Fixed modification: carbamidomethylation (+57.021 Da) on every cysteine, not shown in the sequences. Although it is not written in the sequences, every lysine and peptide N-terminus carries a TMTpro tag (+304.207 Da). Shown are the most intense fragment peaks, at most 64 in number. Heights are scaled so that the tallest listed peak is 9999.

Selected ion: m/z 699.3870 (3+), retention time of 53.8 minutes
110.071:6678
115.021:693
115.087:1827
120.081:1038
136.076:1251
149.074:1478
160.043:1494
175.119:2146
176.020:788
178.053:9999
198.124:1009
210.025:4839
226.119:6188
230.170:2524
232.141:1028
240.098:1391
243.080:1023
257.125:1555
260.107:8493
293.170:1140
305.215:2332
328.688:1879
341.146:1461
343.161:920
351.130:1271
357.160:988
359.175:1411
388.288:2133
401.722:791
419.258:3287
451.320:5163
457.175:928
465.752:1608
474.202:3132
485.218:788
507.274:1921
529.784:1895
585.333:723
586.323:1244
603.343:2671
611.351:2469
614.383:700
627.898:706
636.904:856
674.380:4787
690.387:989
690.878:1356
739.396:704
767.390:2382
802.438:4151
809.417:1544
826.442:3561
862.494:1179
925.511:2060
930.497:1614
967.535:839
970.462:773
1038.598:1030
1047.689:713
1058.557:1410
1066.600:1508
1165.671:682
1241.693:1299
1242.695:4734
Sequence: NPSAQQQLVQSCK
Estimated confidence: 0.99
Mods: only the fixed ones
Monoisotopic mass: 2095.1341 Da
Mass error: +2.4 ppm
Matched intensity: 27%
Protein: Talin-2 (Tln2, Q71LX4)
Order not shown by the fragments: P2-S3, Q10-S11
Labelled peaks:
- tag ion, 305.22
- b1, 419.26
- y1, 451.32
- b3-H2O, 585.33
- b3, 603.34
- y2, 611.35
- b4, 674.38
- b5, 802.44
- y4-NH3, 809.42
- y4, 826.44
- y5, 925.51
- b6, 930.50
- y6, 1038.60
- b7, 1058.56

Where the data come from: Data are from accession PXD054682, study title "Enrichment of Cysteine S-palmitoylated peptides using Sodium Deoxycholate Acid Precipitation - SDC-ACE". Organisms in this study: Acyrthosiphon pisum and Mus musculus. Protease for the digest: trypsin. Acquired with HCD fragmentation.